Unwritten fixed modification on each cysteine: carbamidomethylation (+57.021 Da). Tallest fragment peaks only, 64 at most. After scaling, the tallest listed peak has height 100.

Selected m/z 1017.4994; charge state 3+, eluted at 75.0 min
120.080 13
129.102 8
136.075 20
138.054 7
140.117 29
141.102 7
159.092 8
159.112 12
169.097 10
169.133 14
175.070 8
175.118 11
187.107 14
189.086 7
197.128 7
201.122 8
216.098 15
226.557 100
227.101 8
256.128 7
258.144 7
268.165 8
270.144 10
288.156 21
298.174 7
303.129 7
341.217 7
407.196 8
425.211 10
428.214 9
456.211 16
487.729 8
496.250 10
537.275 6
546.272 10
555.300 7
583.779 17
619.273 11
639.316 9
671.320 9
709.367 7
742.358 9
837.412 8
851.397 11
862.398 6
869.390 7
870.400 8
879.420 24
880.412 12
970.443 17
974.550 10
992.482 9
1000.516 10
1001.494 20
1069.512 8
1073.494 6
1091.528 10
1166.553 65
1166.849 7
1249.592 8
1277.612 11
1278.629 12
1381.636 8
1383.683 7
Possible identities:
1) QSSGLYSLSSVVSVTSSSQPVTCNVAHPAT - 90%
PTMs: only the fixed ones | Intensity explained: 40% | Cleavages seen: 11 of 29 | Precursor neutral mass: 3049.476 Da
Matched peaks: 136.075: imm Y, 216.098: b2, 258.144: internal SGL, 270.144: y3-H2O, 288.156: y3, 298.174: internal PVT, 303.129: b3, 425.211: y4, 456.211: b5-NH3, 496.250: y5, 583.779: y11^2, 619.273: b6-NH3, 671.320: internal PVTCNV, 709.367: y7, 851.397: y8-H2O, 869.390: y8, 970.443: y9, 992.482: b10-H2O, 1069.512: y10, 1091.528: b11-H2O, 1166.553: y11, 1277.612: b13-H2O, 1278.629: b13-NH3, 1381.636: y13

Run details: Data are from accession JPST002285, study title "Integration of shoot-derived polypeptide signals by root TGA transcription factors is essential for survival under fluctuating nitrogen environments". Source organism: Arabidopsis thaliana. The enzyme used for digestion was trypsin. Spectra were acquired by HCD fragmentation; the instrument was Orbitrap Exploris 480.